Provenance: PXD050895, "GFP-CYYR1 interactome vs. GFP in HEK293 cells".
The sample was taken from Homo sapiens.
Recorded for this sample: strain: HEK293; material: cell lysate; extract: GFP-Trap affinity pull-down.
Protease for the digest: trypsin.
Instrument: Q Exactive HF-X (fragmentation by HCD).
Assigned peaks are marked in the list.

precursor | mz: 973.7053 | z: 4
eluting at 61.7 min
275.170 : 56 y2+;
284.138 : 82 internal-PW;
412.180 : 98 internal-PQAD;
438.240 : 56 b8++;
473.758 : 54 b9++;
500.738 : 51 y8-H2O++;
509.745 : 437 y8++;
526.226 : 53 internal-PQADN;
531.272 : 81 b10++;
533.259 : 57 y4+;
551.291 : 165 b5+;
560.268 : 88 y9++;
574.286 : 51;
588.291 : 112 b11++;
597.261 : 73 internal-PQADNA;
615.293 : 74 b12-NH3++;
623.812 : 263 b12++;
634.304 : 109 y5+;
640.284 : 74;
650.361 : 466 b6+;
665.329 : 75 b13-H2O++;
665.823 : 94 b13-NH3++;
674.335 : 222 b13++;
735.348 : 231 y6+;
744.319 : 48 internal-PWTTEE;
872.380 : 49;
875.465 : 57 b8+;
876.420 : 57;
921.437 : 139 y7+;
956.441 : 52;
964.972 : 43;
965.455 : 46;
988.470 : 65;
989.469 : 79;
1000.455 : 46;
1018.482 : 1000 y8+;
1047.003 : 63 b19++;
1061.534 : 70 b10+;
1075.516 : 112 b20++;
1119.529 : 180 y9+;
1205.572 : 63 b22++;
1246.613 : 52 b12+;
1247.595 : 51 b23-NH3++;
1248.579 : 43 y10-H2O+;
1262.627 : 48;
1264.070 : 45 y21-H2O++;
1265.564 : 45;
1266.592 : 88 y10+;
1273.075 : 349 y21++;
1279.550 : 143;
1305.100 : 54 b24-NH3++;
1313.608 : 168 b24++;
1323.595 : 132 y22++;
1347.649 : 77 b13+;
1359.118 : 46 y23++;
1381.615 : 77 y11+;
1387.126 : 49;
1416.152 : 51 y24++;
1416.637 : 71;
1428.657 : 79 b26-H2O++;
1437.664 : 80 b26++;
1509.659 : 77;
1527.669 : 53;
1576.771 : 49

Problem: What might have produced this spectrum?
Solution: KEHGVVPQADNATPSERFEGPYTDFTPWTTEEQK (high, 99%)

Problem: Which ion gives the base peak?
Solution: What appears at m/z 1018.482 is y8+, namely the last 8 residues (PWTTEEQK), charge 1+.

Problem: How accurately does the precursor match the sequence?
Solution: Theoretical m/z = 973.7079, thus error = -2.6 ppm.